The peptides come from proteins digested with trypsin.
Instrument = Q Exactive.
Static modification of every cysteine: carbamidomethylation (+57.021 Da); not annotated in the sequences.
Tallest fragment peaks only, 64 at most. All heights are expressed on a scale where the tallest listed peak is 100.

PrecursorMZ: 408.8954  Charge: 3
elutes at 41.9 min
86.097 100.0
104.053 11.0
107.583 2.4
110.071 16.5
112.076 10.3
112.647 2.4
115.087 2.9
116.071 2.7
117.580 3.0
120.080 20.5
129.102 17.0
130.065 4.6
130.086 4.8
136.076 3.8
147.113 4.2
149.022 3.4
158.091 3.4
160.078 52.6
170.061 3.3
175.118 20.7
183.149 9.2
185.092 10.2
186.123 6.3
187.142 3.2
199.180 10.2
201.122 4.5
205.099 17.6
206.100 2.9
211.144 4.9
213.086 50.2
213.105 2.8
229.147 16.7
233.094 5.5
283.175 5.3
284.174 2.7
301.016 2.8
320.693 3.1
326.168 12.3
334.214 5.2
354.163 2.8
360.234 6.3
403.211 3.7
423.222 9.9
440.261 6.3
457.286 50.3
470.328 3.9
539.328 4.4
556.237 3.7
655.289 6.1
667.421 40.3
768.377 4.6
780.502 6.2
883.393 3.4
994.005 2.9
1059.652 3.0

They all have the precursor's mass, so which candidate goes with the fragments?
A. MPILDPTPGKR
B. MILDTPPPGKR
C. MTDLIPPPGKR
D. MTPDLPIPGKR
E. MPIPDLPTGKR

Answer: D
Matched ions (b and y): 4 for A, 4 for B, 5 for C, 8 for D and 2 for E.

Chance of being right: 99%
Fragment ions: 86.097 = L/I immonium; 104.053 = M immonium; 158.091 = y1-NH3; 175.118 = y1; 183.149 = int. LP-CO; 185.092 = int. PD-CO; 186.123 = int. GK; 205.099 = a2; 211.144 = int. LP; 213.086 = int. PD; 229.147 = y4^2; 233.094 = b2; 283.175 = int. PGK; 326.168 = int. PDL; 334.214 = y6^2; 360.234 = y3; 423.222 = int. PDLP; 440.261 = y4-NH3; 457.286 = y4; 667.421 = y6; 780.502 = y7